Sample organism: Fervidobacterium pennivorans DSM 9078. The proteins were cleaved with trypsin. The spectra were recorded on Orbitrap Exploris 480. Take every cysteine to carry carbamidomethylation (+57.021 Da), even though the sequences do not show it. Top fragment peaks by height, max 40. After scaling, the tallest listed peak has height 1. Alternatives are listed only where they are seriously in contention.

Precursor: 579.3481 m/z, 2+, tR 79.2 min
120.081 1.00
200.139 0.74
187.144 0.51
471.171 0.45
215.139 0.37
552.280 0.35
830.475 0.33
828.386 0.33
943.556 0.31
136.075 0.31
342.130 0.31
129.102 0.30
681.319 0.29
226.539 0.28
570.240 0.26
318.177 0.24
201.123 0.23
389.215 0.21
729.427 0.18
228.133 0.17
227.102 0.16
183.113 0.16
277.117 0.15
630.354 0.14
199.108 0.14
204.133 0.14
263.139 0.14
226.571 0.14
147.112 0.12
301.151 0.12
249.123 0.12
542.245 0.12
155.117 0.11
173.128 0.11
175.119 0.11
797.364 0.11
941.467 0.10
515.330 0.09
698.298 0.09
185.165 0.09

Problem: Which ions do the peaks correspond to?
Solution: 175.119 [y1], 515.330 [y4], 630.354 [y5], 729.427 [y6], 830.475 [y7], 943.556 [y8], 215.139 [b2], 187.144 [a2]

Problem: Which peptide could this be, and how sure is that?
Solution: TLITVDLLNR - 0.99
Probable second peptide in the scan: NLPEDEVIFEYANGK [z=3] - 147.112 [y1], 204.133 [y2], 228.133 [b2], 318.177 [y3], 389.215 [y4], 552.280 [y5], 681.319 [y6], 698.298 [b6], 797.364 [b7], 828.386 [y7], 941.467 [y8]